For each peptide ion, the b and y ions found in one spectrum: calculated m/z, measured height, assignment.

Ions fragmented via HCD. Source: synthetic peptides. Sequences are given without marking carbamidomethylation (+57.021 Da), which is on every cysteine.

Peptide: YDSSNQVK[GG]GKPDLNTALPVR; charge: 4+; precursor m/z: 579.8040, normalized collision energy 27
175.119 | 6 <y1+>
186.124 | 15 <y3++>
242.666 | 5 <y4++>
274.187 | 3 <y2+>
279.098 | 33 <b2+>
366.130 | 4 <b3+>
371.240 | 100 <y3+>
484.324 | 61 <y4+>
508.295 | 2 <y13+++>
518.738 | 2 <b8++>
541.318 | 3 <y14+++>
548.311 | 8 <y10++>
555.361 | 41 <y5+>
567.205 | 4 <b5+>
584.004 | 5 <y15+++>
587.952 | 5 <b15+++>
612.359 | 4 <y11++>
622.018 | 4 <y16+++>
640.870 | 16 <y12++>
649.325 | 18 <b17+++>
651.029 | 4 <y17+++>
656.409 | 19 <y6+>
680.039 | 42 <y18+++>
695.263 | 12 <b6+>
717.336 | 3 <b12++>
718.382 | 25 <y19+++>
761.939 | 35 <y13++>
770.452 | 7 <y7+>
773.878 | 7 <b13++>
794.332 | 6 <b7+>
811.473 | 11 <y14++>
830.900 | 12 <b14++>
881.424 | 16 <b15++>
916.942 | 13 <b16++>
1095.616 | 6 <y10+>

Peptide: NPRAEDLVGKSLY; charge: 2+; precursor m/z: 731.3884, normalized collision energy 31
182.081 | 11 <y1+>
295.165 | 8 <y2+>
342.159 | 2 <b6++>
368.204 | 4 <b3+>
382.197 | 3 <y3+>
398.701 | 4 <b7++>
439.241 | 2 <b4+>
448.235 | 2 <b8++>
476.746 | 2 <b9++>
510.292 | 9 <y4+>
540.793 | 12 <b10++>
567.314 | 27 <y5+>
568.284 | 10 <b5+>
584.309 | 95 <b11++>
625.841 | 3 <y11++>
640.852 | 41 <b12++>
666.382 | 4 <y6+>
674.367 | 3 <y12++>
683.311 | 46 <b6+>
796.395 | 41 <b7+>
894.493 | 2 <y8+>
895.463 | 100 <b8+>
952.485 | 48 <b9+>
1080.580 | 23 <b10+>
1167.612 | 3 <b11+>

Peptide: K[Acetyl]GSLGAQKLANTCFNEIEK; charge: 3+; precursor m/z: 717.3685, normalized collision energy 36
147.113 | 46 <y1+>
228.134 | 94 <b2+>
276.155 | 26 <y2+>
315.166 | 100 <b3+>
389.239 | 26 <y3+>
518.282 | 7 <y4+>
556.309 | 6 <b6+>
632.325 | 23 <y5+>
684.367 | 8 <b7+>
779.393 | 18 <y6+>
939.424 | 25 <y7+>
1040.472 | 26 <y8+>
1154.515 | 27 <y9+>
1225.552 | 44 <y10+>
1338.636 | 28 <y11+>
1466.731 | 6 <y12+>

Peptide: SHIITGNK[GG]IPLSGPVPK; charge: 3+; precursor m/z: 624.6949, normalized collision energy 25
225.098 | 11 <b2+>
244.166 | 5 <y2+>
338.182 | 11 <b3+>
397.742 | 21 <y8++>
451.266 | 8 <b4+>
454.284 | 1 <y9++>
483.262 | 18 <b8++>
497.308 | 3 <y5+>
539.804 | 20 <b9++>
552.314 | 5 <b5+>
584.340 | 7 <y6+>
588.330 | 2 <b10++>
609.336 | 1 <b6+>
697.424 | 3 <y7+>
711.409 | 2 <y13++>
723.378 | 6 <b7+>
767.951 | 3 <y14++>
794.477 | 100 <y8+>
814.960 | 2 <b15++>
824.493 | 3 <y15++>
907.561 | 5 <y9+>
965.516 | 6 <b8+>
1078.600 | 9 <b9+>

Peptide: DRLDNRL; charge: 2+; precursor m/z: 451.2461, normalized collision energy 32
132.102 | 8 <y1+>
272.135 | 14 <b2+>
288.203 | 2 <y2+>
385.219 | 35 <b3+>
385.699 | 15 <b6++>
393.733 | 84 <y6++>
402.246 | 88 <y3+>
500.246 | 100 <b4+>
517.273 | 26 <y4+>
614.289 | 10 <b5+>
630.357 | 25 <y5+>

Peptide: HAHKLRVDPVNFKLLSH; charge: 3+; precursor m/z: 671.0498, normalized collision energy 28
156.077 | 66 <y1+>
209.103 | 53 <b2+>
243.109 | 28 <y2+>
346.162 | 3 <b3+>
356.193 | 8 <y3+>
372.225 | 2 <b6++>
421.759 | 1 <b7++>
429.745 | 1 <y7++>
469.277 | 7 <y4+>
474.257 | 1 <b4+>
479.279 | 100 <y8++>
527.799 | 10 <b9++>
577.333 | 5 <b10++>
587.341 | 2 <b5+>
597.372 | 2 <y5+>
634.355 | 7 <b11++>
634.854 | 4 <y11++>
707.889 | 7 <b12++>
744.440 | 3 <y6+>
769.446 | 5 <y13++>
771.936 | 14 <b13++>
828.478 | 13 <b14++>
833.494 | 12 <y14++>
858.483 | 4 <y7+>
885.020 | 15 <b15++>
902.023 | 45 <y15++>
928.536 | 17 <b16++>
937.542 | 14 <y16++>
957.552 | 12 <y8+>
1054.604 | 32 <y9+>
1153.659 | 2 <b10+>
1267.702 | 1 <b11+>

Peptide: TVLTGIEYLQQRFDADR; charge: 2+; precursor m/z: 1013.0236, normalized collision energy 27
175.119 | 86 <y1+>
201.123 | 10 <b2+>
290.146 | 4 <y2+>
314.207 | 4 <b3+>
361.183 | 100 <y3+>
472.277 | 4 <b5+>
476.210 | 5 <y4+>
585.361 | 3 <b6+>
623.278 | 8 <y5+>
656.326 | 41 <y10++>
714.403 | 4 <b7+>
720.847 | 3 <y11++>
777.389 | 4 <y12++>
805.900 | 8 <y13++>
856.424 | 7 <y14++>
877.467 | 4 <b8+>
912.966 | 8 <y15++>
962.500 | 3 <y16++>
1035.497 | 3 <y8+>
1311.644 | 3 <y10+>
1402.769 | 4 <b12+>
1664.864 | 48 <b14+>
1850.928 | 43 <b16+>